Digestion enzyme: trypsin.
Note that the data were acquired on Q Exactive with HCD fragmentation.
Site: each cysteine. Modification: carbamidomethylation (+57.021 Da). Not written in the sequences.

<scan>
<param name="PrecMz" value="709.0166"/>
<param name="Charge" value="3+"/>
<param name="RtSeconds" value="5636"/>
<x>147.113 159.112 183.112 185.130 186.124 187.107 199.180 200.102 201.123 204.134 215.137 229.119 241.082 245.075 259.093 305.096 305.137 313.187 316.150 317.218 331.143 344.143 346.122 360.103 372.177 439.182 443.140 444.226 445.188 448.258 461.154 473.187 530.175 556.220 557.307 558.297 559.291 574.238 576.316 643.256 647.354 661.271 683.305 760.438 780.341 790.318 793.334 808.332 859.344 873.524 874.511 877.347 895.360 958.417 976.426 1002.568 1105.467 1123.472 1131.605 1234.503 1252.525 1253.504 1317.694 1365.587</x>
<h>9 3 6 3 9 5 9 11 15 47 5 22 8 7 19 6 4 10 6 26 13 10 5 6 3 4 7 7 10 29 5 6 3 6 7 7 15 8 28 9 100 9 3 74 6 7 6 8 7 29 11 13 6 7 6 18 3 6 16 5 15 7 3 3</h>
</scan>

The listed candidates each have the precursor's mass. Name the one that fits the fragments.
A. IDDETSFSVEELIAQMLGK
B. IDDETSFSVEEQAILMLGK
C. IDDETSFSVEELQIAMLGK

Select A (IDDETSFSVEELIAQMLGK). Match counts for b and y ions: 22 for A, 18 for B and 20 for C.

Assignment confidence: 0.99
Annotation:
147.113	y1+
159.112	y3++
186.124	y2-H2O+
187.107	y2-NH3+
200.102	internal AQ
201.123	a2+
204.134	y2+
229.119	b2+
241.082	internal EE-H2O
245.075	internal DE
259.093	internal EE
313.187	internal IAQ
316.150	a3+
317.218	y3+
331.143	internal AQM
344.143	b3+
346.122	internal DET
360.103	internal DDE
372.177	internal EEL
444.226	internal IAQM
448.258	y4+
461.154	internal DDET
473.187	b4+
556.220	b5-H2O+
557.307	y10-H2O++
559.291	y5-NH3+
574.238	b5+
576.316	y5+
643.256	b6-H2O+
647.354	y6+
661.271	b6+
760.438	y7+
780.341	a7+
790.318	b7-H2O+
808.332	b7+
873.524	y8+
877.347	b8-H2O+
895.360	b8+
976.426	b9-H2O+
1002.568	y9+
1105.467	b10-H2O+
1123.472	b10+
1131.605	y10+
1234.503	b11-H2O+
1252.525	b11+
1317.694	y12+
1365.587	b12+